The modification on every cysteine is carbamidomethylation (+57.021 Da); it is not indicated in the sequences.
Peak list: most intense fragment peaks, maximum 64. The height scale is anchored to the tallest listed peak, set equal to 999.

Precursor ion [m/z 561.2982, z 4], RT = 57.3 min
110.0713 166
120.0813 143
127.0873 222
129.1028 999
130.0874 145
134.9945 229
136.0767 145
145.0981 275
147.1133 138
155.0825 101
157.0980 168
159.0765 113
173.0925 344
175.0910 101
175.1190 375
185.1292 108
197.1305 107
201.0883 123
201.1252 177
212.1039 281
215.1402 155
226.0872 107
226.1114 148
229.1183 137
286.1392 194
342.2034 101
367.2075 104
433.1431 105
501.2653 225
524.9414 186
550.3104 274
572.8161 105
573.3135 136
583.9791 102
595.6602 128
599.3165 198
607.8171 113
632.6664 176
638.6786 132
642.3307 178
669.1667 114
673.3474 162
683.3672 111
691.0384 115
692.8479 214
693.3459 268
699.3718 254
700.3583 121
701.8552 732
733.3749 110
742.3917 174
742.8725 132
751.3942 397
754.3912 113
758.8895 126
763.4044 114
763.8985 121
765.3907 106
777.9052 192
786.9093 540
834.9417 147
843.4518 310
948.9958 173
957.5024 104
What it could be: {"ATGVEVLAVGMDGANREQLRR": "confident, 99%"}
Monoisotopic mass: 2241.1648 Da
Precursor error: -0.5 ppm
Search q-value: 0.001
Source protein: Collagen alpha-1(VII) chain isoform X1 (COL7A1, A0ABM5FJS4)
Protein positions: 1347-1367
Precursor neutral mass: 2241.164 Da
Order not fixed by the main ion series: A1-T2, G3-V4, G13-R20
Peaks accounted for:
* 175.1190 = y1
* 550.3104 = y9 2+
* 367.2075 = y9 3+
* 607.8171 = y10 2+
* 673.3474 = y11 2+
* 701.8552 = y12 2+
* 751.3942 = y13 2+
* 501.2653 = y13 3+
* 786.9093 = y14 2+
* 524.9414 = y14 3+
* 843.4518 = y15 2+
* 595.6602 = y16 3+
* 957.5024 = y17 2+
* 638.6786 = y17 3+
* 173.0925 = b2
* 342.2034 = y5-H2O 2+
* 599.3165 = y10-NH3 2+
* 692.8479 = y12-H2O 2+
* 693.3459 = y12-NH3 2+
* 742.3917 = y13-H2O 2+
* 742.8725 = y13-NH3 2+
* 777.9052 = y14-H2O 2+
* 834.9417 = y15-NH3 2+
* 948.9958 = y17-NH3 2+
* 155.0825 = b2-H2O
* 212.1039 = b3-H2O
* 145.0981 = a2
* 129.1028 = GV-CO internal
* 157.0980 = GV internal
* 159.0765 = TG internal
* 185.1292 = LA internal
* 201.1252 = VE-CO internal
* 229.1183 = VE internal
* 286.1392 = GVE internal

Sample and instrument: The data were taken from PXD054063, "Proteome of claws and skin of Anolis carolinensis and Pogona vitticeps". Species in the dataset: Anolis carolinensis and Pogona vitticeps. Sample details: material: back skin. Proteins were digested with trypsin. The mass spectrometer used was Orbitrap Exploris 480, with HCD as the fragmentation method.